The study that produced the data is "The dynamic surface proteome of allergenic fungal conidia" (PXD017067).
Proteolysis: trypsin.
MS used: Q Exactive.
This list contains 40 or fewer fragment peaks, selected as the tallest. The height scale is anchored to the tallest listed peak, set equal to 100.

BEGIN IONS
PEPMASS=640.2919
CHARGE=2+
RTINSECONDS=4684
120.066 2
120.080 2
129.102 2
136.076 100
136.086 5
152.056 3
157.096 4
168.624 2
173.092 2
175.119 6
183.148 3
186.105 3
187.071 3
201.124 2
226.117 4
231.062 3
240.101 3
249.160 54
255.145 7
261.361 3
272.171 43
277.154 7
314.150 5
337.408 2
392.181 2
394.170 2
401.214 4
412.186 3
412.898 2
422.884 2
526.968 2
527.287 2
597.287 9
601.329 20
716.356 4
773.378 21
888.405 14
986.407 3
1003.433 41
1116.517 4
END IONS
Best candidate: YLDDGDSIEPR (confidence 0.99)
Mods: none | Calculated mass: 1278.5728 Da | Precursor error: -2.8 ppm | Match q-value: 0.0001 | Protein match: Probable alpha/beta-glucosidase agdC (agdC, Q4WRH9) | Protein positions: 798-808 | Observed mass: 1278.569 Da | Termini: one end was not made by the enzyme | Residues whose order the peaks leave open: S7-I8
Marked peaks:
136.076 immonium Y
249.160 a2
272.171 y2
1003.433 y9
773.378 y7
601.329 y5
888.405 y8
277.154 b2
255.145 y2-NH3
175.119 y1
401.214 y3
1116.517 y10
716.356 y6
231.062 internal DD
986.407 y9-NH3
392.181 b3
201.124 internal SI